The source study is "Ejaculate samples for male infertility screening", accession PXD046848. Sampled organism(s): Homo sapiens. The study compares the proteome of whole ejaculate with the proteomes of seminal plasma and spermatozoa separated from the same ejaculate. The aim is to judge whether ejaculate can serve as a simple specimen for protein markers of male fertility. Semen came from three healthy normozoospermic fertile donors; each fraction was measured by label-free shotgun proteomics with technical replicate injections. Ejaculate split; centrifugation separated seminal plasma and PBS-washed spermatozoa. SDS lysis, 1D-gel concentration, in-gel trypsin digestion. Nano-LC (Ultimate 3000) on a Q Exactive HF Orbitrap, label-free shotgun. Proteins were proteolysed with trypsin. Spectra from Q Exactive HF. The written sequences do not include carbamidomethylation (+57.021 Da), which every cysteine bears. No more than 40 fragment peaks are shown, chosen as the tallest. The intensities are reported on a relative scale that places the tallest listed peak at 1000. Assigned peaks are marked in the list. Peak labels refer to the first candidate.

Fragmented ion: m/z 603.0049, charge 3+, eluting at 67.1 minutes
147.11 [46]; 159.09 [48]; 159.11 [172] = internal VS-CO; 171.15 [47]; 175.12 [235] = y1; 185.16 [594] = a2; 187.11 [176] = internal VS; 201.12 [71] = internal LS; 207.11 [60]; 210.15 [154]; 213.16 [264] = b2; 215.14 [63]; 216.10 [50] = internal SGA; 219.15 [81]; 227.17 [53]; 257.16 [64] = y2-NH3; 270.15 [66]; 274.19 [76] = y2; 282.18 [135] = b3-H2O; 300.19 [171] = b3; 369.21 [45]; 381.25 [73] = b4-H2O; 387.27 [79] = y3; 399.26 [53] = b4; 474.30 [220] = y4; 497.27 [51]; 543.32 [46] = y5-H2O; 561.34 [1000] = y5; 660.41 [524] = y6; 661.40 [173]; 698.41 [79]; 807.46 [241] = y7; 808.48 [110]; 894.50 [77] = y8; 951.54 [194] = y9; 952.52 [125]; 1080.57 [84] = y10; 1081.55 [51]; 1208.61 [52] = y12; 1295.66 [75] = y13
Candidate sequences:
1) LVSVLSGAEGSFVSSLVR	secure, 99%
Modifications: none | Molecular formula: C80H135N21O26 | Intensity explained: 79% | Bonds covered: 15 of 17 | Protein match: Regenerating islet-derived protein 3-gamma (REG3G, Q6UW15) | Residues: 76-93